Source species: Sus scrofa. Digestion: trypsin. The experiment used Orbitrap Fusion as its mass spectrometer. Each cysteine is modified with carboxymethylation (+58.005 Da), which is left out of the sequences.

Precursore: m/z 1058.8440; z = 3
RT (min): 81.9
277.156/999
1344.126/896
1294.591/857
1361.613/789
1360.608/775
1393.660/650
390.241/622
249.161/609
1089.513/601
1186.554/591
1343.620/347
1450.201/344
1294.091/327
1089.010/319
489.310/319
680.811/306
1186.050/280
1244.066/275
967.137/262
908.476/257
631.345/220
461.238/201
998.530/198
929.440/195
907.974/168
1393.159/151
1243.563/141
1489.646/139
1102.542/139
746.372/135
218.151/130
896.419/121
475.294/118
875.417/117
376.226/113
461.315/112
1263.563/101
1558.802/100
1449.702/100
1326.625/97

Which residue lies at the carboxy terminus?
K, that is, lysine.

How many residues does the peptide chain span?
The peptide has 29 residues.

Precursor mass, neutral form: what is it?
Neutral mass = 3 × (m/z − 1.00728) = 3173.510 Da.

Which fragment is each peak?
218.15 [y2+], 249.16 [a2+], 277.16 [b2+], 390.24 [b3+], 461.24 [y4+], 461.32 [a4+], 489.31 [b4+], 631.35 [y6+], 680.81 [y13++], 746.37 [y7+], 875.42 [y8+], 907.97 [b16++], 908.48 [b16++ iso1], 998.53 [b9+], 1089.01 [y20++], 1089.51 [y20++ iso1], 1102.54 [y11+], 1186.05 [y22++], 1186.55 [y22++ iso1], 1243.56 [y23++], 1244.07 [y23++ iso1], 1263.56 [y12+], 1294.09 [y24++], 1294.59 [y24++ iso1], 1343.62 [y25++], 1344.13 [y25++ iso1], 1360.61 [y13+], 1361.61 [y13+ iso1], 1393.16 [y26++], 1449.70 [y27++], 1489.65 [y14+]

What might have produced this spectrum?
YLIVVTDGHPLEGYKEPCGGLEDAVNEAK (confidence 99%)

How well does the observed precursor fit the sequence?
Against the calculated m/z of 1058.8482, the error is -3.9 ppm.

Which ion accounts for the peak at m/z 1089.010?
The peak at m/z 1089.010 belongs to y20++, i.e. the last 20 residues (PLEGYKEPCGGLEDAVNEAK), charge 2+.